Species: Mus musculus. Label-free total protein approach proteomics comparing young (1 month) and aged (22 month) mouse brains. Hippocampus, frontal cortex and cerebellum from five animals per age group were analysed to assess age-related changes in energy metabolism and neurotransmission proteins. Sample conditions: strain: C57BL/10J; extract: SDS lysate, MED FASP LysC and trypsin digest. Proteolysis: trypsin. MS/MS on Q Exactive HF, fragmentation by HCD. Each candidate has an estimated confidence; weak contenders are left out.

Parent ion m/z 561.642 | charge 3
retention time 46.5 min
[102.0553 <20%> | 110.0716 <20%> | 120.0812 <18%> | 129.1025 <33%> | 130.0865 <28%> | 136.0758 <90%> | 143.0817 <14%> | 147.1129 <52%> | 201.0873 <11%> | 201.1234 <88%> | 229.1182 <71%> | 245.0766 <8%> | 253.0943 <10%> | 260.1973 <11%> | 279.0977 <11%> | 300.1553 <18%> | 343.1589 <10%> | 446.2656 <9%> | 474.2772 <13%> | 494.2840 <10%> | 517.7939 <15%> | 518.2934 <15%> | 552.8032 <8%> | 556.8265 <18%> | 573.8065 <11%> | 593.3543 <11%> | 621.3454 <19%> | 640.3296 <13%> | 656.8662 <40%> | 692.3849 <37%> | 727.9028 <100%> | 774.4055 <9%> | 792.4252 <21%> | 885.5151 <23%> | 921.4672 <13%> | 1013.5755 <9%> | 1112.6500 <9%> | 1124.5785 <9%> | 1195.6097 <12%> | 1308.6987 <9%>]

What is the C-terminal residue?
Lysine, K.

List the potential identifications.
VEAAAEVQPRATEALK
Reliability: secure

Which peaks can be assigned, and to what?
[(147.1129, "y1"), (260.1973, "y2"), (885.5151, "y8"), (1013.5755, "y9"), (1112.6500, "y10"), (556.8265, "y10++"), (621.3454, "y11++"), (656.8662, "y12++"), (692.3849, "y13++"), (727.9028, "y14++"), (792.4252, "y15++"), (229.1182, "b2"), (300.1553, "b3"), (129.1025, "y1-H2O"), (130.0865, "y1-NH3"), (201.1234, "a2"), (143.0817, "internal AA"), (201.0873, "internal EA"), (343.1589, "internal EAAA"), (102.0553, "immonium E")]

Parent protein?
Centrosomal protein of 170 kDa (Cep170, Q6A065), residues 143 to 158.

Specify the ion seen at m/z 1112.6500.
You are looking at y10 at m/z 1112.6500, which corresponds to the last 10 residues (VQPRATEALK), charge 1+.